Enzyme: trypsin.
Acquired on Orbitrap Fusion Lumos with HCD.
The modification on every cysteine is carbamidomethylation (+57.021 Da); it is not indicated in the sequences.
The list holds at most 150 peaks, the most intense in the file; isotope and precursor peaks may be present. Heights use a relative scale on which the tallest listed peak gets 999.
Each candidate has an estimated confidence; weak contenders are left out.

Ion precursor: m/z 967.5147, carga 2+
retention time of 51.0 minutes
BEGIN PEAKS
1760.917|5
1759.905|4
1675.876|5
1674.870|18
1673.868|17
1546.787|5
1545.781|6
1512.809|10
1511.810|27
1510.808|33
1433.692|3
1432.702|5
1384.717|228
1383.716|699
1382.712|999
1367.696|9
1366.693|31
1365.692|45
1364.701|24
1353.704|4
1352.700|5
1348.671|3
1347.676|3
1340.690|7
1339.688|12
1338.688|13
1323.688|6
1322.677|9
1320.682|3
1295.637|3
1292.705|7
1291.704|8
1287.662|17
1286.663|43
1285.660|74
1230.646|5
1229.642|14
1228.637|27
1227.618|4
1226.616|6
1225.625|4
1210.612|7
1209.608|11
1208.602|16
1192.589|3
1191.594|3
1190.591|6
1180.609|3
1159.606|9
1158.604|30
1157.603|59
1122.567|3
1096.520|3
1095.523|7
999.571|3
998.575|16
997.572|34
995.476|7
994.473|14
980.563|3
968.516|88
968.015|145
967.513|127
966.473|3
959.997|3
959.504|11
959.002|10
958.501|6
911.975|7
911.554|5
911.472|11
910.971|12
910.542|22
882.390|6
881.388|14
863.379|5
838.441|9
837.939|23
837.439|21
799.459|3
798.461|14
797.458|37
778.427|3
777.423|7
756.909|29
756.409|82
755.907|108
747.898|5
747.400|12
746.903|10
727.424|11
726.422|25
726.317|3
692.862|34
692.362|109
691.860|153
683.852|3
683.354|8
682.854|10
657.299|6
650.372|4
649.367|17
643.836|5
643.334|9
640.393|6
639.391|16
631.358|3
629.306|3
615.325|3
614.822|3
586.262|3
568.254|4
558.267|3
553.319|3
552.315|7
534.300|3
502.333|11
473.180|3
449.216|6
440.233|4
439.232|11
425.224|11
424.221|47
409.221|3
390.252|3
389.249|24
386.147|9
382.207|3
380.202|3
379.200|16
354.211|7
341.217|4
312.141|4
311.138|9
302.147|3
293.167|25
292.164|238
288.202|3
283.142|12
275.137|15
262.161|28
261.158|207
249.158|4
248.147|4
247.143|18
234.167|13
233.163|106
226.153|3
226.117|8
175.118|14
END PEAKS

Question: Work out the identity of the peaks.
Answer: 175.12 (y1), 288.20 (y2), 389.25 (y3), 502.33 (y4), 639.39 (y5), 726.42 (y6), 797.46 (y7), 910.54 (y8), 997.57 (y9), 1157.60 (y10), 1228.64 (y11), 614.82 (y11²⁺), 1285.66 (y12), 643.33 (y12²⁺), 1382.71 (y13), 691.86 (y13²⁺), 1510.81 (y14), 755.91 (y14²⁺), 1673.87 (y15), 837.44 (y15²⁺), 910.97 (y16²⁺), 261.16 (b2), 424.22 (b3), 552.32 (b4), 649.37 (b5), 777.42 (b7), 1208.60 (b11), 1295.64 (b12), 1432.70 (b13), 1545.78 (b14), 1759.91 (b16), 1364.70 (y13-H2O), 1365.69 (y13-NH3), 682.85 (y13-H2O²⁺), 746.90 (y14-H2O²⁺), 747.40 (y14-NH3²⁺), 534.30 (b4-H2O), 631.36 (b5-H2O), 1190.59 (b11-H2O), 233.16 (a2), 1180.61 (a11), 958.50 (parent-H2O²⁺), 959.00 (parent-NH3²⁺), 967.51 (parent²⁺), 226.12 (internal PGA), 226.15 (internal KP), 283.14 (internal FY-CO), 292.16 (internal YK), 311.14 (internal FY), 354.21 (internal KPGA), 386.15 (internal PGAC), 439.23 (internal FYK), 473.18 (internal PGACS), 586.26 (internal PGACSL), 234.17 (a2 13C), 262.16 (b2 13C), 293.17 (internal YK 13C), 312.14 (internal FY 13C), 390.25 (y3 13C), 425.22 (b3 13C), 440.23 (internal FYK 13C), 553.32 (b4 13C), 615.33 (y11²⁺ 13C), 640.39 (y5 13C), 643.84 (y12²⁺ 13C), 650.37 (b5 13C), 683.35 (y13-H2O²⁺ 13C), 683.85 (y13-H2O²⁺ 13C2), 692.36 (y13²⁺ 13C), 692.86 (y13²⁺ 13C2), 727.42 (y6 13C), 747.90 (y14-NH3²⁺ 13C), 756.41 (y14²⁺ 13C), 756.91 (y14²⁺ 13C2), 778.43 (b7 13C), 798.46 (y7 13C), 799.46 (y7 13C2), 837.94 (y15²⁺ 13C), 838.44 (y15²⁺ 13C2), 911.47 (y16²⁺ 13C), 911.98 (y16²⁺ 13C2), 959.50 (parent-NH3²⁺ 13C), 960.00 (parent-NH3²⁺ 13C2), 968.02 (parent²⁺ 13C), 968.52 (parent²⁺ 13C2), 998.58 (y9 13C), 999.57 (y9 13C2), 1158.60 (y10 13C), 1159.61 (y10 13C2), 1191.59 (b11-H2O 13C), 1192.59 (b11-H2O 13C2), 1209.61 (b11 13C), 1210.61 (b11 13C2), 1229.64 (y11 13C), 1230.65 (y11 13C2), 1286.66 (y12 13C), 1287.66 (y12 13C2), 1366.69 (y13-NH3 13C), 1367.70 (y13-NH3 13C2), 1383.72 (y13 13C), 1384.72 (y13 13C2), 1511.81 (y14 13C), 1512.81 (y14 13C2), 1546.79 (b14 13C), 1674.87 (y15 13C), 1675.88 (y15 13C2), 1760.92 (b16 13C)

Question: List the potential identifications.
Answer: LFYKPGACSLASHITLR (0.99)

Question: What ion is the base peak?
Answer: The ion y13 gives the peak at m/z 1382.712; it corresponds to the last 13 residues (PGACSLASHITLR), charge 1+.

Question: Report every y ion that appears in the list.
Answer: y1, y2, y3, y4, y5, y6, y7, y8, y9, y10, y11, y12, y13, y14, y15 and y16.

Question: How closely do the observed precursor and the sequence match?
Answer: The calculated value is m/z 967.5195, and the resulting error is -4.9 ppm.

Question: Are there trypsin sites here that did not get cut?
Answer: The peptide contains none.